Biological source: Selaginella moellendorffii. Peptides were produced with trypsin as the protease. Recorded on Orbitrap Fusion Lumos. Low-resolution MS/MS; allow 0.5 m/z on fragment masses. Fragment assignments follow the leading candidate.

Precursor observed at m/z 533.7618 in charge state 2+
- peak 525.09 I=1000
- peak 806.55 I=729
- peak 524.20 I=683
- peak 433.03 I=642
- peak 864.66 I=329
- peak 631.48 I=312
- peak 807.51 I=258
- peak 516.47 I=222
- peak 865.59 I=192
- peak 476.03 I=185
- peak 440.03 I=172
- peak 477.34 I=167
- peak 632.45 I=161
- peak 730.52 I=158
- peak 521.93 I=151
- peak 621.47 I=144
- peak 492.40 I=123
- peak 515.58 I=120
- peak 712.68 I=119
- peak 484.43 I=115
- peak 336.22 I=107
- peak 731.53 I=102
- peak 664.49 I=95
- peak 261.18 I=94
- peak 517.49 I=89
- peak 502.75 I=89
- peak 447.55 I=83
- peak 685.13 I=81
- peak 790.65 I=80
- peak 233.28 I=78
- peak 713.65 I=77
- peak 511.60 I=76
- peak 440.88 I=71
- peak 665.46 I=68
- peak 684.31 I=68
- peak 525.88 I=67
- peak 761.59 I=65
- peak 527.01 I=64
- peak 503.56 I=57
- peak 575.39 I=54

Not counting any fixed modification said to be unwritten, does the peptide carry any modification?
Negative.

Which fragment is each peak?
492.40 is y4 | 621.47 is y5 | 806.55 is y7 | 477.34 is y8++ | 261.18 is b2 | 575.39 is b5 | 233.28 is a2 | 525.09 is parent-H2O++ | 807.51 is y7 M+1

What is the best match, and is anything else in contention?
LFGQETTDR
Confidence: very strong, 99%

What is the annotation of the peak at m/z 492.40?
At m/z 492.40 the ion is y4, which denotes the last 4 residues (TTDR), charge 1+.

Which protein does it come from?
Red chlorophyll catabolite reductase (SELMODRAFT_186296, D8T821), residues 253 to 261 (shared; other genes: 1).